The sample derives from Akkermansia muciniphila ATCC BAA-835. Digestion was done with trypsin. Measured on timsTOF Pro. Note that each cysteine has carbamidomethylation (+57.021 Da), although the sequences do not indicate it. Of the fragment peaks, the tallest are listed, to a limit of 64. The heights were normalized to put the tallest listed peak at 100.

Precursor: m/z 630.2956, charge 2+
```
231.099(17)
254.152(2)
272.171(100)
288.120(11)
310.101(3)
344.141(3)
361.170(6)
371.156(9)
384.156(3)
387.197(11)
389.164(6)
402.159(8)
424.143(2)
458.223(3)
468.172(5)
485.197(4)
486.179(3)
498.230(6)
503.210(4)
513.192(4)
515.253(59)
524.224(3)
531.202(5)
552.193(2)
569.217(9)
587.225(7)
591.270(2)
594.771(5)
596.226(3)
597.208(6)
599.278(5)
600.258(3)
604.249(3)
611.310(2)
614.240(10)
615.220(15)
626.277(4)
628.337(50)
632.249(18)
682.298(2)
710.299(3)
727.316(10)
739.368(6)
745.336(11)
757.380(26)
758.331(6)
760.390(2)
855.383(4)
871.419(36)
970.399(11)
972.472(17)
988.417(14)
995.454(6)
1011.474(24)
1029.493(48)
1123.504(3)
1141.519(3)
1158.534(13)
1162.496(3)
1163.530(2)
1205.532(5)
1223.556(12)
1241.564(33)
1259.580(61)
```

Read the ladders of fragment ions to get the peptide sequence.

Precursor m/z 630.2956 at 2+ works out to 1258.577 Da neutral mass.

y series (read from the C-terminus; start 19.018, water plus a proton):
y2 272.171: +253.153 = a gap (could be P + R, in either order)
y3 387.197: +115.026 = D
y4 515.253: +128.056 = Q
y5 628.337: +113.084 = L/I
y6 757.380: +129.043 = E
y7 871.419: +114.039 = N
y8 972.472: +101.053 = T
y9 1029.493: +57.021 = G
y10 1158.534: +129.041 = E
From the end of the y ladder to the whole peptide (MH+): 101.05 = T

b ions in order from the N-terminus, measured from a proton (1.007):
b2 231.099: +230.092 = a gap (could be E + T, or M + V, in either order)
b3 288.120: +57.021 = G
b4 389.164: +101.044 = T
b5 503.210: +114.046 = N
b6 632.249: +129.039 = E
b7 745.336: +113.087 = L/I
b9 988.417: +243.081 = a gap (could be D + Q, or E + N, or G + W, in either order)
From the final b ion to the full peptide (MH+, water subtracted): 253.16 = a gap (could be P + R, in either order)

That gives TEGTNELQD{253.153}; these steps do not settle the rest. L stands for leucine or isoleucine, which have the same mass.

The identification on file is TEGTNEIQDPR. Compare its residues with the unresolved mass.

253.153 Da is PR, whose residues add up to 253.154.
Total: 1258.579 Da calculated, 1258.577 Da from the precursor.

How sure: very high, 99%
Ions assigned: y2 at 272.171; precursor at 1259.580; y4 at 515.253; y5 at 628.337; y9 at 1029.493; y7 at 871.419; y6 at 757.380; y9-H2O at 1011.474; b6 at 632.249; b2 at 231.099; y8 at 972.472; b6-NH3 at 615.220; b9 at 988.417; y10 at 1158.534; b7 at 745.336; b3 at 288.120; y3 at 387.197; b9-H2O at 970.399; b7-H2O at 727.316; b6-H2O at 614.240; b4-H2O at 371.156; internal EGTN at 402.159; b4 at 389.164; a4 at 361.170; y4-NH3 at 498.230; y6-H2O at 739.368; b5 at 503.210; b5-H2O at 485.197; b8-H2O at 855.383; b5-NH3 at 486.179; internal TNEI at 458.223; y10-NH3 at 1141.519; y5-NH3 at 611.310